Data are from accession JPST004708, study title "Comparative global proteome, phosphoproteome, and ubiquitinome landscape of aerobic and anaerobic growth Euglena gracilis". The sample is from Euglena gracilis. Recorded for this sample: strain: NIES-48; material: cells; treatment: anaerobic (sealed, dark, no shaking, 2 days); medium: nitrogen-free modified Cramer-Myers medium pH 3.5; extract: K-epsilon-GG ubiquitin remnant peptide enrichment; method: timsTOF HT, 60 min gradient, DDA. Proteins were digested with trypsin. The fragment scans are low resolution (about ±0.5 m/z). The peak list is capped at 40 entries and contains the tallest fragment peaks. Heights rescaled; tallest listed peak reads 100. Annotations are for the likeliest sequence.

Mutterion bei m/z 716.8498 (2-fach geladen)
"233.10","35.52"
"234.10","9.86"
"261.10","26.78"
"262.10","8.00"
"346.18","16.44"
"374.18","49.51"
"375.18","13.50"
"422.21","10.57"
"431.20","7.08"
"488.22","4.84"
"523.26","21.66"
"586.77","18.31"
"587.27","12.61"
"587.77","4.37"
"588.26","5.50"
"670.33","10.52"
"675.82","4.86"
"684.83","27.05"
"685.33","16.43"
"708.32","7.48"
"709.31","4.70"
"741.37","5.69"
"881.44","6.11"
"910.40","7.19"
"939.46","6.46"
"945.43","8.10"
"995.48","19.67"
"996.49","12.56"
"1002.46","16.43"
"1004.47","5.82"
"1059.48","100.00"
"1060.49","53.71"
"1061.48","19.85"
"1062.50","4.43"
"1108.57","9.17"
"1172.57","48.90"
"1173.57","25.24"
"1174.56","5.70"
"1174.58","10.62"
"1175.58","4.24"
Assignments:
m/z 1059.48: y10
m/z 1060.49: y10 iso1
m/z 374.18: b3
m/z 1172.57: y11
m/z 233.10: a2
m/z 261.10: b2
m/z 1173.57: y11 iso1
m/z 523.26: y4
m/z 586.77: y11²⁺
m/z 346.18: a3
m/z 1002.46: y9
m/z 375.18: b3 iso1
m/z 422.21: y3
m/z 670.33: y5
m/z 945.43: y8
m/z 910.40: b9
m/z 431.20: b4
m/z 741.37: y6
m/z 488.22: b5
Suggested sequence: M(+15.99)IIGGGM(+15.99)AFTFQK (0.99)
PTMs: oxidation on M1 and oxidation on M7
Precursor mass error: -2.8 ppm
Matched intensity: 70%
Backbone bonds with an ion: 8 of 12
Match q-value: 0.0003
Protein match: Phosphoglycerate kinase (PGKP, Q66PT3)
Measured neutral mass: 1431.685 Da
Residues whose order the peaks leave open: M1-I2, G6-M7, F11-K13